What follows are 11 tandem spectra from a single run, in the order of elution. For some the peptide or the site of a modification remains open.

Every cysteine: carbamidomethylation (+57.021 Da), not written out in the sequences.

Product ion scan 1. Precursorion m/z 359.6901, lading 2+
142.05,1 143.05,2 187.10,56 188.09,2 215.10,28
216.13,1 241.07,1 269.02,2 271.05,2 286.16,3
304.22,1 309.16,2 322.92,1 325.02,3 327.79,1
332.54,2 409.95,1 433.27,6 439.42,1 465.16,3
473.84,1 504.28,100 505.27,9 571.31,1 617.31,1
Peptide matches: {"LTNGGKE": "40%", "TLATANQ": "25%", "none of these": "35%"}
Precursor neutral mass: 717.366 Da
Ions assigned (first sequence): 187.10 [a2] | 215.10 [b2] | 286.16 [b6++] | 504.28 [y5] | 505.27 [y5 isotope]

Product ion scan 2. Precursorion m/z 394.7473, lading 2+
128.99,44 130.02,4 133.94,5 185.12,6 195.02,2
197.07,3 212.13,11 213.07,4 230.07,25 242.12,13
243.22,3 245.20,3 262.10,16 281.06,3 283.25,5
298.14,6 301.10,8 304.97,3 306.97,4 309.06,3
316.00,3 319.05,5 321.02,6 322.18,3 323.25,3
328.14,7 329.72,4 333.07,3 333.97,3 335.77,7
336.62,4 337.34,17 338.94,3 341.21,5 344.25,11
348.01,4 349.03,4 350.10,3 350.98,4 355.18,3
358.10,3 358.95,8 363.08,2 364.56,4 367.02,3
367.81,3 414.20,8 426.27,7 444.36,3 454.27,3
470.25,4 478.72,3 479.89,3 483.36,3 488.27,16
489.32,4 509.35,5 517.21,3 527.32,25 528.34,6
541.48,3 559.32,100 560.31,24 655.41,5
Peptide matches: {"TKALLKD": "90%"}
Intensity explained: 53% | Precursor neutral mass: 787.480 Da
Ions assigned: 133.94 [y1] | 212.13 [b2-H2O] | 230.07 [b2] | 262.10 [y2] | 301.10 [b3] | 344.25 [y6++] | 414.20 [b4] | 470.25 [y4-H2O] | 488.27 [y4] | 489.32 [y4 isotope] | 509.35 [b5-H2O] | 527.32 [b5] | 528.34 [b5 isotope] | 559.32 [y5] | 560.31 [y5 isotope] | 655.41 [b6]

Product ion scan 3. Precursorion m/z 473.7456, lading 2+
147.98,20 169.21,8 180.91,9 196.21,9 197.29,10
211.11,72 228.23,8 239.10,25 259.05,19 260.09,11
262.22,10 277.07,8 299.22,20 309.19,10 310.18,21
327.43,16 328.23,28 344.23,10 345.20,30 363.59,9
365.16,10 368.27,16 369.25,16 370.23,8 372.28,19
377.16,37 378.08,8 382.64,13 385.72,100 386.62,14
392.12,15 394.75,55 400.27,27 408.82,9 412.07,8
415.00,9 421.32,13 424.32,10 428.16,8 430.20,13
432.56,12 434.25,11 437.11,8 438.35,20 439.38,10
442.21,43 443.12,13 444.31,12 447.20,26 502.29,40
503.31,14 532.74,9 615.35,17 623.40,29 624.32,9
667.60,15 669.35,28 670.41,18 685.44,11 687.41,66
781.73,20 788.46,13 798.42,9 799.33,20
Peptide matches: {"SATPKTVNE": "90%"}
Intensity explained: 17% | Protein's organism: Schizosaccharomyces pombe | Precursor neutral mass: 945.477 Da
Ions assigned: 147.98 [y1] | 262.22 [y2] | 344.23 [y6++ or y3-NH3] | 394.75 [y7++] | 685.44 [b7] | 687.41 [y6] | 788.46 [y7] | 799.33 [b8]

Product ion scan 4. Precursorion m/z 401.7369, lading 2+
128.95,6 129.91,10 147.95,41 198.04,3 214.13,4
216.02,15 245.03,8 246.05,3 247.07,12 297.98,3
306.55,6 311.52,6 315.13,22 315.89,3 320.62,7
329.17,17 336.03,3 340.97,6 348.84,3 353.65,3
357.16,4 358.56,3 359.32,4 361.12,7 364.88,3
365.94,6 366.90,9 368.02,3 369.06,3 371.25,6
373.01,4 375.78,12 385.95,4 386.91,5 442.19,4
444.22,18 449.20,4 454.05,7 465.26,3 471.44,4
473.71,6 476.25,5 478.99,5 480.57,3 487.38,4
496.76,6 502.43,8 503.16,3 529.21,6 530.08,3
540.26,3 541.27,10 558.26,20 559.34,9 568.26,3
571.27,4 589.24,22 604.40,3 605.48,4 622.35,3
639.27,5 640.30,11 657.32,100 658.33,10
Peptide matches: not identified
Precursor neutral mass: 801.459 Da

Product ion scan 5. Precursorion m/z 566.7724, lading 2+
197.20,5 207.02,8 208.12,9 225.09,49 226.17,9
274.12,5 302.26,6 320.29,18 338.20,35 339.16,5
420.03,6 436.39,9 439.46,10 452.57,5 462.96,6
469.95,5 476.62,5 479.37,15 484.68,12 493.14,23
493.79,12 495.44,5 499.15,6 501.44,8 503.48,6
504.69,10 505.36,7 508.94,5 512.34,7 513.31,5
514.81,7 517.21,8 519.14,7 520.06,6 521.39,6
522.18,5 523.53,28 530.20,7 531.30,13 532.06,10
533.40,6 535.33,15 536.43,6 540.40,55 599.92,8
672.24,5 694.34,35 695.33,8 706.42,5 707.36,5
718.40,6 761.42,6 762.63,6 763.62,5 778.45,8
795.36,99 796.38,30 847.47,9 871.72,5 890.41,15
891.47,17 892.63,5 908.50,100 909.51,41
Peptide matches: {"SHLTFRENE": "99%"}
Intensity explained: 58% | Protein's organism: Schizosaccharomyces pombe | Precursor neutral mass: 1131.530 Da
Ions assigned: 197.20 [a2] | 207.02 [b2-H2O] | 208.12 [b2-NH3] | 225.09 [b2] | 274.12 [y4++] | 320.29 [b3-H2O] | 338.20 [b3] | 436.39 [b7++] | 523.53 [y8++] | 530.20 [y4-NH3] | 694.34 [y5] | 695.33 [y5 isotope] | 778.45 [y6-NH3] | 795.36 [y6] | 796.38 [y6 isotope] | 890.41 [y7-H2O] | 891.47 [y7-NH3] | 892.63 [y7-NH3 isotope] | 908.50 [y7] | 909.51 [y7 isotope]

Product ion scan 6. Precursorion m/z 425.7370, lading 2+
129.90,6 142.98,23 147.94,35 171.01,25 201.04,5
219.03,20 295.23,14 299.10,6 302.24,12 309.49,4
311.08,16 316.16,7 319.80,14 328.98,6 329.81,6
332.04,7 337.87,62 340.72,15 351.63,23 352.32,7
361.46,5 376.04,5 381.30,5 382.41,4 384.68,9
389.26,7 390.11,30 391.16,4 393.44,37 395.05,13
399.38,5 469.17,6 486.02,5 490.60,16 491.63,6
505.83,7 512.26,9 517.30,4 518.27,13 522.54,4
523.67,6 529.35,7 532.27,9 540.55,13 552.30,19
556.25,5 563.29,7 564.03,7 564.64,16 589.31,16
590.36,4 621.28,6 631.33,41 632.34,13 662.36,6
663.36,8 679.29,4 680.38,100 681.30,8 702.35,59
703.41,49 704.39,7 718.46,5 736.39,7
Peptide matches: {"AVQKLYE": "60%", "AVKKEFE": "25%", "none of these": "15%"}
Precursor neutral mass: 849.459 Da
Ions assigned (first sequence): 142.98 [a2] | 147.94 [y1] | 171.01 [b2] | 299.10 [b3] | 311.08 [y2] | 340.72 [y5++] | 390.11 [y6++] | 552.30 [y4] | 662.36 [y5-H2O] | 663.36 [y5-NH3] | 680.38 [y5] | 681.30 [y5 isotope]

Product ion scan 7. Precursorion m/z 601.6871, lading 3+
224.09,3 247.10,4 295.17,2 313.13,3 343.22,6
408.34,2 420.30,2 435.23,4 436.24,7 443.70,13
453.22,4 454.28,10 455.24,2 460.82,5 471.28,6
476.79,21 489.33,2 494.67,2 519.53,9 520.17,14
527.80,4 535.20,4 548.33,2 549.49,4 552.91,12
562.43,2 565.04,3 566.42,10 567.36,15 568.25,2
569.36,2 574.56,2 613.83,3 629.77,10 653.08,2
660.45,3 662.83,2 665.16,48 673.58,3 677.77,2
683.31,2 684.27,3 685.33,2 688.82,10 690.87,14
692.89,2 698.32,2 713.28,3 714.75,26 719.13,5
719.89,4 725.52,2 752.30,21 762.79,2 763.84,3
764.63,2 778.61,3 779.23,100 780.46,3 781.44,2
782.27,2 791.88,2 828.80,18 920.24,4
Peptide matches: {"TIKRAHAVVPIAAVEVE": "75%", "none of these": "25%"}
Precursor neutral mass: 1802.039 Da
Ions assigned: 247.10 [y2] | 343.22 [b3] | 443.70 [b13+++] | 476.79 [b14+++] | 552.91 [b16+++] | 629.77 [b12++] | 653.08 [y13++] | 665.16 [b13++] | 714.75 [b14++] | 778.61 [b7] | 779.23 [b15++] | 828.80 [b16++]

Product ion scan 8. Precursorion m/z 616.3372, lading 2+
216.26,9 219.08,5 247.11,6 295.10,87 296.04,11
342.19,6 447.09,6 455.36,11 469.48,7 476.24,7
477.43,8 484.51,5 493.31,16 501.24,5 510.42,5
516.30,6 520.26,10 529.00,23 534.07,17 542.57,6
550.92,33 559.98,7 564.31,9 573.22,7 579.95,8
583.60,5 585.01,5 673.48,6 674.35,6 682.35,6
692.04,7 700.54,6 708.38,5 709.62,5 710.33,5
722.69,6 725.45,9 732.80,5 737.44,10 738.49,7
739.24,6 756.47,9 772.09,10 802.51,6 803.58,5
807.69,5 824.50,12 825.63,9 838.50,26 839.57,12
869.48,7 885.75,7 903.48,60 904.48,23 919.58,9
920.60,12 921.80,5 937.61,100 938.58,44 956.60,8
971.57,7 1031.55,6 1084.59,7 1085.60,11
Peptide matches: {"ISKPGNGALVFE": "98%"}
Intensity explained: 57% | Protein's organism: Schizosaccharomyces pombe | Precursor neutral mass: 1230.660 Da
Ions assigned: 295.10 [y2] | 455.36 [a5] | 516.30 [y10++] | 550.92 [y11-H2O++] | 559.98 [y11++] | 708.38 [b8-NH3] | 725.45 [b8] | 838.50 [b9] | 839.57 [b9 isotope] | 903.48 [y9] | 904.48 [y9 isotope] | 919.58 [b10-H2O] | 920.60 [b10-NH3] | 921.80 [b10-NH3 isotope] | 937.61 [b10] | 938.58 [b10 isotope] | 1031.55 [y10] | 1084.59 [b11]

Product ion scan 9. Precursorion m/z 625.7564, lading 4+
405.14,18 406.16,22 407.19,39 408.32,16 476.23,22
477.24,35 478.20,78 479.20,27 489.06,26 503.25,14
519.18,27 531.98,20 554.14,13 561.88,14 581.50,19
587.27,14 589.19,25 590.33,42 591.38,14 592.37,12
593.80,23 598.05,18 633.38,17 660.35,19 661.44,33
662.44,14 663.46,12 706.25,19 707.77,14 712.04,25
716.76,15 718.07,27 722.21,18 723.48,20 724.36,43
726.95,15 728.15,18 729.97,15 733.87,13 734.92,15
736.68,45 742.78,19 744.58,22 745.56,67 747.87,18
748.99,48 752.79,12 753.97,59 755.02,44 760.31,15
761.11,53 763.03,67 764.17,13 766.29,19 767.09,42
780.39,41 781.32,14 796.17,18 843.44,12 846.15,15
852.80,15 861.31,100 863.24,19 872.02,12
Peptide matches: unidentified
Precursor neutral mass: 2498.996 Da

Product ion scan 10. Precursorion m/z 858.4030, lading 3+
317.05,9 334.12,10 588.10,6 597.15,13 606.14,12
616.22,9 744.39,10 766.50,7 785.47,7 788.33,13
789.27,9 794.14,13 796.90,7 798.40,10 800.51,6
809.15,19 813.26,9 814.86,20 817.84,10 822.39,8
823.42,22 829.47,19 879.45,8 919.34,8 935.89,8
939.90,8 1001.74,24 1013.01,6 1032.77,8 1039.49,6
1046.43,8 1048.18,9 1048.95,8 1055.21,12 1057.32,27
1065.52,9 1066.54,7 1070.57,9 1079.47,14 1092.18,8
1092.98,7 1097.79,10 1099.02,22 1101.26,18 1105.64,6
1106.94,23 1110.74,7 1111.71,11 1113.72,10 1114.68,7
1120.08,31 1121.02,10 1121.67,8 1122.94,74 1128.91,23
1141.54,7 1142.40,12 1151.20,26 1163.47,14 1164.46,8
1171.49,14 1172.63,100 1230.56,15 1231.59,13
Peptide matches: none found
Precursor neutral mass: 2572.187 Da

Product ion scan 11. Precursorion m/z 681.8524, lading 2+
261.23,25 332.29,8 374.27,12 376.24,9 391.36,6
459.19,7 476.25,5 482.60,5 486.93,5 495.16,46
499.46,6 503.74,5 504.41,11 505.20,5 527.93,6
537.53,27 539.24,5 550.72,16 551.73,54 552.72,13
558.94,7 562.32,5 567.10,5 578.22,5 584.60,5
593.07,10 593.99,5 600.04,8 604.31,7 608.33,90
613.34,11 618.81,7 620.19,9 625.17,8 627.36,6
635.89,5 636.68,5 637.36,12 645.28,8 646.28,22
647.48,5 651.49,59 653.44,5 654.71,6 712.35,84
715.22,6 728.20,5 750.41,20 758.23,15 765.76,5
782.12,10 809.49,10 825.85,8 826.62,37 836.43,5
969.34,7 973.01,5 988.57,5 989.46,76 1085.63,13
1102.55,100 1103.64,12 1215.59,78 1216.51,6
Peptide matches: unassigned
Precursor neutral mass: 1361.690 Da

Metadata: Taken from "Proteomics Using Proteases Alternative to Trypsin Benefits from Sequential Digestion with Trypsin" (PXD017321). Sample from Schizosaccharomyces pombe OY26. Sample conditions: strain: oy26; material: whole cell lysate; extract: in-gel digest with GluC. Cleaved with Glu-C. Mass spectrometer LTQ Orbitrap Elite, fragmentation CID. MS2 resolution: low (0.5 m/z tolerance).